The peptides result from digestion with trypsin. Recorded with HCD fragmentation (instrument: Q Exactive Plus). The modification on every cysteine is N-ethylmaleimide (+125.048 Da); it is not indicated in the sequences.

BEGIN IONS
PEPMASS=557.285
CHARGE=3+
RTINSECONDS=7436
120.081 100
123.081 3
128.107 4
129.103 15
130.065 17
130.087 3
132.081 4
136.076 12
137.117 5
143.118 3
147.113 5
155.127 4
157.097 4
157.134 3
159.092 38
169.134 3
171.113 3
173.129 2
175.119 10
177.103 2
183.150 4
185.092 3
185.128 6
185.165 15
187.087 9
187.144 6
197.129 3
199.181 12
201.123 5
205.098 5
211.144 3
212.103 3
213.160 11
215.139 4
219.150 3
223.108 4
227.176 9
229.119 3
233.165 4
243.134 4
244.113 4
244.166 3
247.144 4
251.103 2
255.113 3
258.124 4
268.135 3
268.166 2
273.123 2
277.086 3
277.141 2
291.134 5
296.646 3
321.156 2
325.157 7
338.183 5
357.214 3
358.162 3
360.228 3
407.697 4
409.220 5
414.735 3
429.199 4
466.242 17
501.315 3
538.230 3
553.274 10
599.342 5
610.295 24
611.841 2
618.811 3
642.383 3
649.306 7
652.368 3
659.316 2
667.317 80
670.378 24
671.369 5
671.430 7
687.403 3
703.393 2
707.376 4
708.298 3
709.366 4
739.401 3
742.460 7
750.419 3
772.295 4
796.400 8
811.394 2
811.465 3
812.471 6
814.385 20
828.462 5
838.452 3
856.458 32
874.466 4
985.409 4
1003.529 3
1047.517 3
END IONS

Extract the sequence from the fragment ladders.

With m/z 557.285 and charge 3+, the precursor has a neutral mass of 1668.833 Da.

The y ladder begins at 19.018 (water plus a proton) and is read from the C-terminus:
y1 175.119: +156.101 = R
y2 338.183: +163.064 = Y
y3 409.220: +71.037 = A
y4 466.242: +57.022 = G
y5 553.274: +87.032 = S
y6 610.295: +57.021 = G
y7 667.317: +57.022 = G
y8 814.385: +147.068 = F
Delta (MH+ - last y): 855.46 = residues left unassigned

The b ladder begins at 1.007 (a proton) and is read from the N-terminus:
b(n) 357.214: +356.207 = residues left unassigned
b(n) 599.342: +242.128 = possibly E + L/I, or K + N (order not shown)
b(n) 670.378: +71.036 = A
b(n) 856.458: +186.080 = W
b(n) 1003.529: +147.071 = F

That gives [gap 356.207][gap 242.128]AWFGGSGAYR; these steps do not settle the rest.

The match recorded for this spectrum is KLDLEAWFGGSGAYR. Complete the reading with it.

356.207: KLD, 356.206 by calculation
242.128: LE, 242.127 by calculation
Calculated mass 1668.826 Da; observed 1668.833 Da.

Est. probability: 99%
Peak annotations:
| m/z | ion |
|---|---|
| 120.081 | Imm-F |
| 136.076 | Imm-Y |
| 159.092 | Imm-W |
| 175.119 | y1 |
| 177.103 | int(FG-28) |
| 201.123 | int(LD-28) |
| 205.098 | int(FG) |
| 215.139 | int(LE-28) |
| 229.119 | int(LD) |
| 243.134 | int(LE) |
| 258.124 | int(AW) |
| 268.135 | y5-18^2+ |
| 277.141 | y5^2+ |
| 296.646 | y6-18^2+ |
| 321.156 | y2-17 |
| 325.157 | y7-18^2+ |
| 338.183 | y2 |
| 357.214 | b3 |
| 358.162 | int(DLE) |
| 407.697 | y8^2+ |
| 409.220 | y3 |
| 429.199 | int(DLEA) |
| 466.242 | y4 |
| 553.274 | y5 |
| 599.342 | b5 |
| 610.295 | y6 |
| 642.383 | a6 |
| 649.306 | y7-18 |
| 652.368 | b6-18 |
| 667.317 | y7 |
| 670.378 | b6 |
| 814.385 | y8 |
| 828.462 | a7 |
| 838.452 | b7-18 |
| 856.458 | b7 |
| 1003.529 | b8 |